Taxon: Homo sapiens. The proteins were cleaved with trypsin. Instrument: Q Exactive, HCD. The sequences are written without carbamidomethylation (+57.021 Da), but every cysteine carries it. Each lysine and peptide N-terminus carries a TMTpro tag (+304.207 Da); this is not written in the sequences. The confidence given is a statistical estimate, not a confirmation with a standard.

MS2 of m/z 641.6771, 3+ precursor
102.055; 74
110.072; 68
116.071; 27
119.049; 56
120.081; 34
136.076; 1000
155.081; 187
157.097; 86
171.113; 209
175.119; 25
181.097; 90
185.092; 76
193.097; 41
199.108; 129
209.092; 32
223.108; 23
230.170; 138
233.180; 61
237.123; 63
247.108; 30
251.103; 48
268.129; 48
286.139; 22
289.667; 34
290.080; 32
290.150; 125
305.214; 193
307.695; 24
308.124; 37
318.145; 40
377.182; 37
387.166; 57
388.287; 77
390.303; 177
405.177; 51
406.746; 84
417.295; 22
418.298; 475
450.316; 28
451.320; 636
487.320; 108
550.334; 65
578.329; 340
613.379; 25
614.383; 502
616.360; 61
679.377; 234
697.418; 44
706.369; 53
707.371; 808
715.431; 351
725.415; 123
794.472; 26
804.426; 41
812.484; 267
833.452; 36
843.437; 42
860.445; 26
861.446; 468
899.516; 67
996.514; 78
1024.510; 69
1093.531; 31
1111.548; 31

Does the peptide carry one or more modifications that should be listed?
No, none to report.

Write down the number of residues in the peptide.
Residues: 11.

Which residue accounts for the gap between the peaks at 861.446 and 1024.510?
It works out to 163.064, which fits tyrosine (Y) (residue mass 163.063).

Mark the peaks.
451.320 → y1+
614.383 → y2+
307.695 → y2++
715.431 → y3+
812.484 → y4+
406.746 → y4++
899.516 → y5+
418.298 → b1+
578.329 → b2+
707.371 → b3+
804.426 → b4+
861.446 → b5+
1024.510 → b6+
1111.548 → b7+
697.418 → y3-H2O+
794.472 → y4-H2O+
843.437 → b5-H2O+
1093.531 → b7-H2O+
390.303 → a1+
550.334 → a2+
679.377 → a3+
833.452 → a5+
996.514 → a6+
155.081 → int(PG)
157.097 → int(SP-CO)
171.113 → int(PT-CO)
181.097 → int(PT-H2O)
185.092 → int(SP)
199.108 → int(PT)
223.108 → int(YS-CO)
251.103 → int(YS)
268.129 → int(SPT-H2O)
286.139 → int(SPT)
290.080 → int(CE)
308.124 → int(GYS)
318.145 → int(PGY)
405.177 → int(PGYS)
102.055 → imm. E
136.076 → imm. Y
305.214 → cleaved tag

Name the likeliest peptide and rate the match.
ICEPGYSPTYK (prob. 0.99)

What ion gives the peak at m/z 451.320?
m/z 451.320 is identified as y1+, representing the last residue (K), charge 1+.

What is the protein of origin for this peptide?
Cathepsin B (CTSB, P07858), residues 210 to 220.